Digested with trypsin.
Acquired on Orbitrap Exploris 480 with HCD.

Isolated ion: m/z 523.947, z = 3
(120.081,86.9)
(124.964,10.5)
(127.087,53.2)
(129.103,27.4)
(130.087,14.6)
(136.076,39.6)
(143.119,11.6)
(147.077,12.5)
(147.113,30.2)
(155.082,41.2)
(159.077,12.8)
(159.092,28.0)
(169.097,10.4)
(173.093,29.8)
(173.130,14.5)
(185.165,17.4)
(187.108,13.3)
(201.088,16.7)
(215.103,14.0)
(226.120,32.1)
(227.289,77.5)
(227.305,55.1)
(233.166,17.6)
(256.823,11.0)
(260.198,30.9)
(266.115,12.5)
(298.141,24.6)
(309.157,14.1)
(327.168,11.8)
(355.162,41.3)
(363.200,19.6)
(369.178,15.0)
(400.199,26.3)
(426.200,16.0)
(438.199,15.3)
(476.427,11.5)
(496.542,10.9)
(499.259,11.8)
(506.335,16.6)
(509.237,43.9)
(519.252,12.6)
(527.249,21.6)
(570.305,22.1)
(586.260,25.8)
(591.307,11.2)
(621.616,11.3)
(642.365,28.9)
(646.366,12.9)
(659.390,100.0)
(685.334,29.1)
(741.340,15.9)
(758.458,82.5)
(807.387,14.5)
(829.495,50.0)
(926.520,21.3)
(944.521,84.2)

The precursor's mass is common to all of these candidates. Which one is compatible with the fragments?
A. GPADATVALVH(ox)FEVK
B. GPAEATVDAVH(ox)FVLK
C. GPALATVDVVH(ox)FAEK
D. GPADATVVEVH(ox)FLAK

Choice B, GPAEATVDAVH(ox)FVLK. Matched b and y ions by option: 3 for A, 13 for B, 3 for C and 3 for D.

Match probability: 85%
Annotation: 147.113 is y1 | 260.198 is y2 | 506.335 is y4 | 659.390 is y5 | 758.458 is y6 | 829.495 is y7 | 944.521 is y8 | 155.082 is b2 | 226.120 is b3 | 355.162 is b4 | 426.200 is b5 | 527.249 is b6 | 741.340 is b8 | 129.103 is y1-H2O | 130.087 is y1-NH3 | 642.365 is y5-NH3 | 926.520 is y8-H2O | 509.237 is b6-H2O | 127.087 is a2 | 327.168 is a4 | 169.097 is internal PA | 173.093 is internal AT | 187.108 is internal VD-CO | 201.088 is internal AE | 215.103 is internal VD | 298.141 is internal PAE | 369.178 is internal PAEA | 400.199 is internal VH(ox)F | 120.081 is imm. F